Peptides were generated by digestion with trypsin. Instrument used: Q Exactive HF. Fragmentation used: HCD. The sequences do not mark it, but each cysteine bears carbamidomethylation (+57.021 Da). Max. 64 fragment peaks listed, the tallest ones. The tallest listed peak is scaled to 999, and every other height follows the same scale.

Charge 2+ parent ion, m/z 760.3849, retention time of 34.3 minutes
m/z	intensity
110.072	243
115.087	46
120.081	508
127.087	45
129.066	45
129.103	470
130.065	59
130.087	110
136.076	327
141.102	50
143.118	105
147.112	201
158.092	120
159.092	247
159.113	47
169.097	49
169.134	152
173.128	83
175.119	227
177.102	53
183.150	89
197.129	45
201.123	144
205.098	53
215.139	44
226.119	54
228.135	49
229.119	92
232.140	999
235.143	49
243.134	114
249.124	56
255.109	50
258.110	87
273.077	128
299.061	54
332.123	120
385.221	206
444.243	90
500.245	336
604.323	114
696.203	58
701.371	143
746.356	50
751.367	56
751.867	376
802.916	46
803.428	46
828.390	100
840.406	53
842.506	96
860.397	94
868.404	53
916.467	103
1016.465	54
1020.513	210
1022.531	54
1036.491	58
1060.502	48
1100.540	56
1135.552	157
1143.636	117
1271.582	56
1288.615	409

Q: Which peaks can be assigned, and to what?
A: y1 175.119 | y2 232.140 | y9 1020.513 | y10 1135.552 | b3 385.221 | b4 500.245 | b7 860.397 | b9 1060.502 | b11 1288.615 | y1-NH3 158.092 | b11-NH3 1271.582 | parent-H2O^2 751.367 | parent-NH3^2 751.867

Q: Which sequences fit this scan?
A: RLDDLCSSIIDGR
How sure: 0.99
Other possibilities: none in contention

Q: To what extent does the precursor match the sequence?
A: m/z (calc) = 760.3803; error = +6.1 ppm.

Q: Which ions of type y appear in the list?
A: y1, y2, y9 and y10.